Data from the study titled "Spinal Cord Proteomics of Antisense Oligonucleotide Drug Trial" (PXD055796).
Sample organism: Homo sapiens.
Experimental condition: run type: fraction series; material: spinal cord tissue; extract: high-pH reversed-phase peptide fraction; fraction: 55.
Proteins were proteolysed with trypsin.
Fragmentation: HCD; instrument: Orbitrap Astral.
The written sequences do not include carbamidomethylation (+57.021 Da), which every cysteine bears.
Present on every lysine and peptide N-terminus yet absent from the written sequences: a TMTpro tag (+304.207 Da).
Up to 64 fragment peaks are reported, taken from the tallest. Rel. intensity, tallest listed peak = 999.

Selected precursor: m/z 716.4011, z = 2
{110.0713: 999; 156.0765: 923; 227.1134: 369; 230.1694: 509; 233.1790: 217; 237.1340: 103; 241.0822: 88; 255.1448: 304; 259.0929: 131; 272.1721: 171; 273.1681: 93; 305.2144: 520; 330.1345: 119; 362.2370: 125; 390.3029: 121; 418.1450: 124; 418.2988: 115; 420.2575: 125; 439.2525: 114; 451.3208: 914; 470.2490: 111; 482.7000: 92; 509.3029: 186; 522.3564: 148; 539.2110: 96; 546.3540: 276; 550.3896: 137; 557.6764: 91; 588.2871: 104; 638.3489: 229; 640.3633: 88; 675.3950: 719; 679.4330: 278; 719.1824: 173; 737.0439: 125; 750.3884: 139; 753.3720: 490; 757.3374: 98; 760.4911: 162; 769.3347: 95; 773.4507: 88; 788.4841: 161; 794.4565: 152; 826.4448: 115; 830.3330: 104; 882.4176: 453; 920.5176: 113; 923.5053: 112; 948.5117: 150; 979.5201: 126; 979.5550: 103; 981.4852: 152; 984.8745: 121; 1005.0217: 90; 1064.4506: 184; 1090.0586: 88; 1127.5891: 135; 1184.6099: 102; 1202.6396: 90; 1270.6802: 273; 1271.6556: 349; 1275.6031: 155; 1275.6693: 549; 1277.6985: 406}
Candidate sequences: {"GFEDEVK": "firm, 99%"}
Modifications: only the fixed ones
Formula: C52[13C]14H104N10[15N]4O20
From protein: eIF5-mimic protein 2 (BZW1, Q7L1Q6)
Location: 127-133
Protein's organism: Homo sapiens
Observed mass: 1430.788 Da
Stretches of unproven order: none
Peak assignments: 451.3208 is y1+, 550.3896 is y2+, 679.4330 is y3+, 794.4565 is y4+, 923.5053 is y5+, 362.2370 is b1+, 509.3029 is b2+, 638.3489 is b3+, 753.3720 is b4+, 882.4176 is b5+, 981.4852 is b6+, 305.2144 is intact tag